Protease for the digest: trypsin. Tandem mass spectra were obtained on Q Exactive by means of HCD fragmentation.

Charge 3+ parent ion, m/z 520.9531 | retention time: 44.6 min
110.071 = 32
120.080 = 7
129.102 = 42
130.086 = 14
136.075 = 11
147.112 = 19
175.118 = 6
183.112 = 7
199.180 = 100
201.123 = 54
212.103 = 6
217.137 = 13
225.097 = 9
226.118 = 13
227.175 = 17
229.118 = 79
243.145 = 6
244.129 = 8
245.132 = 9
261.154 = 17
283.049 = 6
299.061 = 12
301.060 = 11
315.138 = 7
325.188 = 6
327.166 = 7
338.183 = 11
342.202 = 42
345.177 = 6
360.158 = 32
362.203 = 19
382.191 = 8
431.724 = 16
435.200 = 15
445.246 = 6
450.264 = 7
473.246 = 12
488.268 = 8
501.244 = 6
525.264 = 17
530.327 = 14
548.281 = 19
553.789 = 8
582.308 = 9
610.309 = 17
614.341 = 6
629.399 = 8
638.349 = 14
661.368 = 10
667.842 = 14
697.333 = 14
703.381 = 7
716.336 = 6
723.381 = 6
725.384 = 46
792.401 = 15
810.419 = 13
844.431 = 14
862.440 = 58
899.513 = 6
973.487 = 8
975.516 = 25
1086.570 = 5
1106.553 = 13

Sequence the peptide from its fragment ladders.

Precursor: m/z 520.9531; charge: 3+; neutral mass: 1559.837 Da.

y series (read from the C-terminus; start 19.018, water plus a proton):
y1 147.112: +128.094 = K
y2 261.154: +114.042 = N
y3 362.203: +101.049 = T
y4 525.264: +163.061 = Y
y5 638.349: +113.085 = L/I
y6 725.384: +87.035 = S
y7 862.440: +137.056 = H
y8 975.516: +113.076 = L/I
y9 1106.553: +131.037 = M
From the last y ion up to MH+: 454.29 = an unresolved gap

b ions in order from the N-terminus, measured from a proton (1.007):
b2 227.175: +226.168 = perhaps L/I + L/I
b3 342.202: +115.027 = D

Between the cleavages of b 342.202 and y 1106.553, by the precursor mass: 113.10 = L/I

So far the sequence reads <gap 226.168>DLMLHSLYTNK, with masses in place of the unread parts. Any L could be I.

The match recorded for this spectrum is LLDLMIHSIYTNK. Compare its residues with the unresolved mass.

- LL: calculated 226.168, observed 226.168
The whole peptide comes to 1559.838 Da, against 1559.837 measured.

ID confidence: 99%
Assignments: 110.071 -> H immonium | 129.102 -> y1-H2O+ | 130.086 -> y1-NH3+ | 136.075 -> Y immonium | 147.112 -> y1+ | 183.112 -> SI-H2O internal | 199.180 -> a2+ | 201.123 -> SI internal | 217.137 -> LM-CO internal | 225.097 -> HS internal | 227.175 -> b2+ | 229.118 -> LD internal | 243.145 -> y2-H2O+ | 244.129 -> y2-NH3+ | 245.132 -> LM internal | 261.154 -> y2+ | 338.183 -> IHS internal | 342.202 -> b3+ | 345.177 -> y3-NH3+ | 360.158 -> DLM internal | 362.203 -> y3+ | 382.191 -> MIH internal | 431.724 -> y7++ | 488.268 -> y8++ | 501.244 -> HSIY internal | 525.264 -> y4+ | 553.789 -> y9++ | 638.349 -> y5+ | 667.842 -> y11++ | 725.384 -> y6+ | 844.431 -> y7-H2O+ | 862.440 -> y7+ | 975.516 -> y8+ | 1106.553 -> y9+